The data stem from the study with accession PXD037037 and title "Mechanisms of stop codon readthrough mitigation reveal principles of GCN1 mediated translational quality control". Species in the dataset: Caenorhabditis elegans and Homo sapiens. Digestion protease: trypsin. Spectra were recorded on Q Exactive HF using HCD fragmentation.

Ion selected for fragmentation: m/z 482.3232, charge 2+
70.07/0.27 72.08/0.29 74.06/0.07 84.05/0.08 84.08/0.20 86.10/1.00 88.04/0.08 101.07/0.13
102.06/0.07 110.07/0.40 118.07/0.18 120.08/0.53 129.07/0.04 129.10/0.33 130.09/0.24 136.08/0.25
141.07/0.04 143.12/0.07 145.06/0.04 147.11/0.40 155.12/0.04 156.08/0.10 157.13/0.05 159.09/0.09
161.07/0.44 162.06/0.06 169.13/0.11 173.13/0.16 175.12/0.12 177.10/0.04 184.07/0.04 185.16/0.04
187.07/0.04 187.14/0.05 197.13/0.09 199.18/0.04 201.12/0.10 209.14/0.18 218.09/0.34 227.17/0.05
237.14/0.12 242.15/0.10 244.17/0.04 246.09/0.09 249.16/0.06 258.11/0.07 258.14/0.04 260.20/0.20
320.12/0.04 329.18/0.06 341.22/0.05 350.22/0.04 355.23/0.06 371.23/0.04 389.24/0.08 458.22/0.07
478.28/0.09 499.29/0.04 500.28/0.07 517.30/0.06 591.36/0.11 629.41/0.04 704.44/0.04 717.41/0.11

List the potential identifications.
HVLQILLK (confidence 99%)

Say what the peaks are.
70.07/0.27[?] 72.08/0.29[imm. V] 74.06/0.07[?] 84.05/0.08[imm. Q-NH3] 84.08/0.20[imm. K-NH3] 86.10/1.00[imm. L/I] 88.04/0.08[?] 101.07/0.13[imm. Q]
102.06/0.07[?] 110.07/0.40[imm. H] 118.07/0.18[?] 120.08/0.53[?] 129.07/0.04[?] 129.10/0.33[y1-H2O] 130.09/0.24[y1-NH3] 136.08/0.25[?]
141.07/0.04[?] 143.12/0.07[?] 145.06/0.04[?] 147.11/0.40[y1] 155.12/0.04[?] 156.08/0.10[?] 157.13/0.05[?] 159.09/0.09[?]
161.07/0.44[?] 162.06/0.06[?] 169.13/0.11[?] 173.13/0.16[?] 175.12/0.12[?] 177.10/0.04[?] 184.07/0.04[?] 185.16/0.04[?]
187.07/0.04[?] 187.14/0.05[?] 197.13/0.09[?] 199.18/0.04[?] 201.12/0.10[?] 209.14/0.18[a2] 218.09/0.34[?] 227.17/0.05[?]
237.14/0.12[b2] 242.15/0.10[?] 244.17/0.04[?] 246.09/0.09[?] 249.16/0.06[?] 258.11/0.07[?] 258.14/0.04[?] 260.20/0.20[y2]
320.12/0.04[?] 329.18/0.06[?] 341.22/0.05[internal VLQ] 350.22/0.04[b3] 355.23/0.06[internal LQI] 371.23/0.04[?] 389.24/0.08[?] 458.22/0.07[?]
478.28/0.09[b4] 499.29/0.04[?] 500.28/0.07[?] 517.30/0.06[?] 591.36/0.11[b5] 629.41/0.04[?] 704.44/0.04[b6] 717.41/0.11[?]

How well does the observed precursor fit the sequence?
The m/z should be 482.3211 in theory, so the error is +4.3 ppm.

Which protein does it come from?
Protein containing ALS2cr12 (ALS2CR12) signature (pals-33, O01622, Caenorhabditis elegans), residues 344 to 351.

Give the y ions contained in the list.
y1 and y2.

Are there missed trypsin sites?
No missed cleavages.